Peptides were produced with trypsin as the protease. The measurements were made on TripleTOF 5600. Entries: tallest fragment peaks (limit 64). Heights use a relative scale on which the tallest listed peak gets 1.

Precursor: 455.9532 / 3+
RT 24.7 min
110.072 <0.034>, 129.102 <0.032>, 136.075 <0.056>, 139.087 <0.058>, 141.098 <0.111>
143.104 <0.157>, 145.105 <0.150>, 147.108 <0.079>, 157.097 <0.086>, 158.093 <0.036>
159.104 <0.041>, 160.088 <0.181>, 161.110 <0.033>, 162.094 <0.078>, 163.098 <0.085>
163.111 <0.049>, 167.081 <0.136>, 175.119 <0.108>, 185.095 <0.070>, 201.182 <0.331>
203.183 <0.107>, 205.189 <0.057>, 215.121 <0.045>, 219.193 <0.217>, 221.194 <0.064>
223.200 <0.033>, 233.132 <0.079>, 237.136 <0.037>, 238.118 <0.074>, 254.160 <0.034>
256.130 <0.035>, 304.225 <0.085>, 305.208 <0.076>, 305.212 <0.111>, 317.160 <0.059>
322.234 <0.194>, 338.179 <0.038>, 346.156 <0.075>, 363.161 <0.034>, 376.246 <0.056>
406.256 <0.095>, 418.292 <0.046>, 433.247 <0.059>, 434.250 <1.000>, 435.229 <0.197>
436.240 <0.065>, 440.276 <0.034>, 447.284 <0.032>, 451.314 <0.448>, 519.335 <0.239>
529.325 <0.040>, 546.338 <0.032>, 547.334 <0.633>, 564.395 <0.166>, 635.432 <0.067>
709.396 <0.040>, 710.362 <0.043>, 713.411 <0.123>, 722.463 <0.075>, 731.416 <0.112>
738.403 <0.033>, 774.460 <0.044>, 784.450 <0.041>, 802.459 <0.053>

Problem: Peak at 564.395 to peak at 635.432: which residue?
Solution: The separation is 71.037, consistent with alanine (A) at residue mass 71.037.

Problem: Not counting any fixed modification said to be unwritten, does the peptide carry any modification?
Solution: Yes, list an iTRAQ 8-plex tag on the N-terminus and an iTRAQ 8-plex tag on K7.

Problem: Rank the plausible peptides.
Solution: (+304.21)-ELPSALK(+304.21)
Conf.: 95%

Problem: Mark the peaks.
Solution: y1 at 451.314, y2 at 564.395, y3 at 635.432, y4 at 722.463, b1 at 434.250, b2 at 547.334, b4 at 731.416, b5 at 802.459, b2-H2O at 529.325, b4-H2O at 713.411, a1 at 406.256, a2 at 519.335, a5 at 774.460, whole tag at 305.208

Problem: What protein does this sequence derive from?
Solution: Annexin A2 (Anxa2, P07356), residues 82 to 88 (other genes whose proteins hold it: 2).

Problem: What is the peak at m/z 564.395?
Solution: Peak m/z 564.395 -> y2: the last 2 residues (LK), charge 1+.

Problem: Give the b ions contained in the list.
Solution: b1, b2, b4 and b5.

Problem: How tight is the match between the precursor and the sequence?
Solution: The deviation from the calculated m/z of 455.9569 is -8.1 ppm.